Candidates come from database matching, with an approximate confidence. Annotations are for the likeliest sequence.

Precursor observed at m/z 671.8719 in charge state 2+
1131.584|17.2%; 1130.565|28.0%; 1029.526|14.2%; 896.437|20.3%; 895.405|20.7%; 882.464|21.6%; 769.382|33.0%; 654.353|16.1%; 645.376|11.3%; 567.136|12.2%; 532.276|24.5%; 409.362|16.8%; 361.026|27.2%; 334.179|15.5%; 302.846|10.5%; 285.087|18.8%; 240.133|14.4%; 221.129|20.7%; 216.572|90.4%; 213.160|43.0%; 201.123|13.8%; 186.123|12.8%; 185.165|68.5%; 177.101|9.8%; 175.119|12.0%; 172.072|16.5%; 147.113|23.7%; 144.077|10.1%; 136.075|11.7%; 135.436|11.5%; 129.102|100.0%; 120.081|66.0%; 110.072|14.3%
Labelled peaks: 147.113 y1 +K, 654.353 y6, 769.382 y7 +D, 882.464 y8 +I, 1029.526 y9 +F, 1130.565 y10 +T, 213.160 b2 +VI, 129.102 y1-H2O, 185.165 a2, 110.072 immonium H, 120.081 immonium F
Proposed sequence: VITFIDLAGHEK - 99%
PTMs: none
Elemental formula: C62H99N15O18
Monoisotopic mass: 1341.7293 Da
Precursor mass error: -0.0 ppm
Bond coverage: 6 of 11
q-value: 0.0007
Protein match: GTP-binding protein 1 (Gtpbp1, O08582)

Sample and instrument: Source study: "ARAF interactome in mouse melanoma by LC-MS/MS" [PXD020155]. organism=Mus musculus. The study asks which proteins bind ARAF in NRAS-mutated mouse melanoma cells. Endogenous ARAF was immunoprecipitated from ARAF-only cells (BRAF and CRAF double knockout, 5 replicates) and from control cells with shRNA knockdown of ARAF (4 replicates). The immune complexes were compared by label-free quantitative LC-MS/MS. The sample: strain: NRAS-mutated mouse melanoma cells; material: cultured melanoma cells; medium: HAM F-12 with 10% fetal bovine serum; extract: anti-ARAF immunoprecipitation, on-bead tryptic digest. Digested with trypsin. Fragmentation was carried out by HCD, with Q Exactive HF-X as the instrument.